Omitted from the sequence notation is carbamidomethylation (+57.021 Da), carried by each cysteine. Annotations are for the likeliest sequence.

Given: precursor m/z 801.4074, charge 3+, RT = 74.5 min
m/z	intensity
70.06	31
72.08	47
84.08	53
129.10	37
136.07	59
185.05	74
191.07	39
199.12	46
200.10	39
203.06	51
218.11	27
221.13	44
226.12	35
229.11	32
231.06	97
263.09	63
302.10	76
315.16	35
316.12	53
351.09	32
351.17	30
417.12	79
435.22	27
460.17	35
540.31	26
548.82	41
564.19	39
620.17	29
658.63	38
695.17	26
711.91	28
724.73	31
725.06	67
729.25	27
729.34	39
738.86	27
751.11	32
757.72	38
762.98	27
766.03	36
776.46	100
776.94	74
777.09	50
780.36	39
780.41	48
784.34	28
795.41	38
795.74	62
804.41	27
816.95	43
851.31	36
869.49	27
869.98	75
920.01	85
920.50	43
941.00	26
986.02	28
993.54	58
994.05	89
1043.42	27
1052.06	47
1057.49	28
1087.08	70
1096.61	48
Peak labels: 218.11 y2 +QA | 315.16 y3 +P | 1096.61 y9 | 711.91 y12++ +VVK | 776.46 y13++ +E | 869.49 y14++ +W | 920.01 y15++ +T | 993.54 y16++ +F | 302.10 b3 +DDA | 417.12 b4 +D | 564.19 b5 +F | 851.31 b7 +TW | 200.10 y2-H2O | 435.22 y7-NH3++ | 203.06 a2 | 795.41 prec-H2O+++ | 795.74 prec-NH3+++ | 70.06 imm P | 72.08 imm V | 994.05 y16++ iso1
Peptide: DDADFTWEVVKPLKWEKPQA
Conf.: 90%
Modified residues: none; Chemical formula: C112H164N26O33; Calculated mass: 2401.1954 Da; Precursor error: +2.1 ppm; Intensity explained: 35%; Cleavages seen: 9 of 19; Precursor neutral mass: 2401.200 Da; Order not shown by the fragments: D1-A3, V9-K11, P12-K17, Q19-A20

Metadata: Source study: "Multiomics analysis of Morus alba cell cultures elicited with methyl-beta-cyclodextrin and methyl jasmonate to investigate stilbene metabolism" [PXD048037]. Source species: Morus alba. Conditions of this sample: material: suspension culture cells; extract: total protein, phenol extraction, tryptic digest; time: 24 h. The proteins underwent trypsin digestion. Acquisition: CID on 6550 iFunnel Q-TOF LC/MS.